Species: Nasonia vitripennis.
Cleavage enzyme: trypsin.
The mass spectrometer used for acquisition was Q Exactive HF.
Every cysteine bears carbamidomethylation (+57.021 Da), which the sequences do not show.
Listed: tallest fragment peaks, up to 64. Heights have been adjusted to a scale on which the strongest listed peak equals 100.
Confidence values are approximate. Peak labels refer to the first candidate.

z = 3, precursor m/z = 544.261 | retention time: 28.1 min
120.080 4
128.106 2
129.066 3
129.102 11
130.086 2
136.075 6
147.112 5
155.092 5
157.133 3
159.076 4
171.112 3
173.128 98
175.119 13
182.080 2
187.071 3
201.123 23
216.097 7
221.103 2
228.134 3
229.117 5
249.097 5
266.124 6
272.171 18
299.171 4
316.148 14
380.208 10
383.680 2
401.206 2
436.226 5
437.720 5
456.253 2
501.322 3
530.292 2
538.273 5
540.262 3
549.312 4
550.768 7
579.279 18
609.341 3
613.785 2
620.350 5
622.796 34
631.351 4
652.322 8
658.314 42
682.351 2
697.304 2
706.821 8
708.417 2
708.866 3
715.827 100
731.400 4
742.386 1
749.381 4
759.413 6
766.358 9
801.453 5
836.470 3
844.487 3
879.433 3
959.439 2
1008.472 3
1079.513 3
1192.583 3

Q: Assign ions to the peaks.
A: 159.076 = int(AS) | 171.112 = int(GI) | 173.128 = a2 | 175.119 = y1 | 187.071 = int(DA) | 201.123 = b2 | 216.097 = int(ASG) | 229.117 = int(LD) | 316.148 = b3 | 380.208 = y6++ | 437.720 = y7++ | 456.253 = int(EGIR) | 501.322 = y4 | 550.768 = y9++ | 579.279 = y10++ | 613.785 = y11-H2O++ | 622.796 = y11++ | 658.314 = y12++ | 706.821 = y13-H2O++ | 715.827 = y13++ | 742.386 = y6-NH3 | 759.413 = y6

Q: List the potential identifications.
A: SLDASGPEDEEGIRR [very high]
Likely co-fragmented peptide: HQAVLAEINNHEPR, 3+, precursor 543.28. Ions: 266.124 = b2 | 272.171 = y2 | 436.226 = b4 | 538.273 = y4 | 549.312 = b5 | 620.350 = b6 | 766.358 = y6 | 1079.513 = y9